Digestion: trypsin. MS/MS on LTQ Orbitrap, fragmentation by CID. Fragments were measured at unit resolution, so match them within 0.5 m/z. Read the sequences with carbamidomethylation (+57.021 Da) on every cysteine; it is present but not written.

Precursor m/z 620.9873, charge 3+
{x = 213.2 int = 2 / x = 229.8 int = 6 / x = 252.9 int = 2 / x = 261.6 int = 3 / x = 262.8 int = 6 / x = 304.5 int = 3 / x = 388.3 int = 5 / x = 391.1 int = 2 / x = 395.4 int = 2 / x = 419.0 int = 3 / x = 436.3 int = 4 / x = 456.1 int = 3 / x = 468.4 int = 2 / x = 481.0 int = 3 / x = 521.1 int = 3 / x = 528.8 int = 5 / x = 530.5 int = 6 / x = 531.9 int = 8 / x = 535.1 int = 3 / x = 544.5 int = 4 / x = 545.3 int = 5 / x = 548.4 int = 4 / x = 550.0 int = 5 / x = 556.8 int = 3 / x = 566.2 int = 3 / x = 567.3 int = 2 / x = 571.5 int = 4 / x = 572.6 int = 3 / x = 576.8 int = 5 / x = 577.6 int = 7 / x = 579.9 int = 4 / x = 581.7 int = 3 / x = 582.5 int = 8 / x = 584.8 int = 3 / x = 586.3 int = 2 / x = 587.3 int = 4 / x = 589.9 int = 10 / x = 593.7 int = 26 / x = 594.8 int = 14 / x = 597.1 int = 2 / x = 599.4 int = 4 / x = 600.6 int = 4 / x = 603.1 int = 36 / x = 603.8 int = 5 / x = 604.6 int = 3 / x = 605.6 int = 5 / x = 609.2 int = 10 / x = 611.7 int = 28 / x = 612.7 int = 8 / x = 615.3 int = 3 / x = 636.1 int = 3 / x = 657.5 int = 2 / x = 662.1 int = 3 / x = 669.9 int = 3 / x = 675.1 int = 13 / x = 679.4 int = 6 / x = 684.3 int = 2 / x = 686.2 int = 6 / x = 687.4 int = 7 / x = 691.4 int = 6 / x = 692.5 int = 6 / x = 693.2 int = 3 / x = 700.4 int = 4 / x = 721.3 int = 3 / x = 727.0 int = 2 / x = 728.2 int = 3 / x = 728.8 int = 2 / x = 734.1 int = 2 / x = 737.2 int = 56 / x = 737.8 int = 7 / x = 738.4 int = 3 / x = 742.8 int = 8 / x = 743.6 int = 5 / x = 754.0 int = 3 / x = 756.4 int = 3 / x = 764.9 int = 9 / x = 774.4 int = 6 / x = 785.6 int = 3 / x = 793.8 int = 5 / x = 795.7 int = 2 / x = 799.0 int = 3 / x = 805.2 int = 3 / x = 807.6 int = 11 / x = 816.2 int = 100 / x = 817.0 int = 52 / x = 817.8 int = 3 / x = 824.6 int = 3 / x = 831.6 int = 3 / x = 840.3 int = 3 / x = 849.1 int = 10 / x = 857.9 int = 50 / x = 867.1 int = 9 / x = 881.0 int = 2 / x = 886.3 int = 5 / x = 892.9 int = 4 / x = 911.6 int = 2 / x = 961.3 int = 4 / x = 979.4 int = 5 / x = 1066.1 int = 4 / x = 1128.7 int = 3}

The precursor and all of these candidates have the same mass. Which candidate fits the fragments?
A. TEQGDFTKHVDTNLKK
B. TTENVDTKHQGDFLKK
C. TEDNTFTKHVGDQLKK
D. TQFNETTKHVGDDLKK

D - TQFNETTKHVGDDLKK.

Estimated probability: 0.99
Assignments: 388.3 y3, 675.1 y6, 774.4 y7, 911.6 y8, 742.8 y13^2+, 816.2 y14^2+, 721.3 b6, 593.7 b10^2+, 737.2 b13^2+, 857.9 b15^2+, 807.6 y14-18^2+, 603.1 b5-17, 849.1 b15-18^2+